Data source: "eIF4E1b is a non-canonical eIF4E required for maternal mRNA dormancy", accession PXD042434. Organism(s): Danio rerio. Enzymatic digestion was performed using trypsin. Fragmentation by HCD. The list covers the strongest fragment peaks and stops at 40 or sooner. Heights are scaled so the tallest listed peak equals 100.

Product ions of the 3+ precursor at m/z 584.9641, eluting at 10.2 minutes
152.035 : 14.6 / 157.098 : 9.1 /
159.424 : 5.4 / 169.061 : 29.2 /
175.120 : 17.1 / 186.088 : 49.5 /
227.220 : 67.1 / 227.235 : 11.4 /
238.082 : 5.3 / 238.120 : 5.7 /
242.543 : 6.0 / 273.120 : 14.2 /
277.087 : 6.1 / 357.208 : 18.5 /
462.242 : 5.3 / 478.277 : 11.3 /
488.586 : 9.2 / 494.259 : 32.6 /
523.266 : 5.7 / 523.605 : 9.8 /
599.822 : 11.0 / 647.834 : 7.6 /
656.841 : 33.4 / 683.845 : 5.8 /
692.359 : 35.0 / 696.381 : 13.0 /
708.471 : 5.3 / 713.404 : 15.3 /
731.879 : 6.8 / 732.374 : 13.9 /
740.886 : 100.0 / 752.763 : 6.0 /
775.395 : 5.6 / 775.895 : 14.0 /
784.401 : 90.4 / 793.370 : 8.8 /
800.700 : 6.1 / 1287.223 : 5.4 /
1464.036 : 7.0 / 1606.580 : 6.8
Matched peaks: y1 (175.12) | y6 (713.40) | y6(2+) (357.21) | y8(2+) (478.28) | y10(2+) (599.82) | y11(2+) (656.84) | y12(2+) (692.36) | y13(2+) (740.89) | y13(3+) (494.26) | y14(2+) (784.40) | b2 (186.09) | b3 (273.12) | y6-17 (696.38) | y11-18(2+) (647.83) | y12-17(2+) (683.85) | y13-18(2+) (731.88) | y13-17(2+) (732.37) | y14-18(2+) (775.40) | y14-17(2+) (775.90) | b2-17 (169.06)
Possible sequences:
1. GQSPANNENKPPTSRR	99%
Mods: none; Molecular formula: C70H117N27O26; Precursor mass error: +2.4 ppm; Matched intensity: 72%; Cleavages seen: 8 of 15; Source protein: Zgc:55673 protein (lsm14b, A8E580); Protein positions: 204-219; Residues the ladder does not order: G1-Q2, N7-E8, N9-K10, P11-R15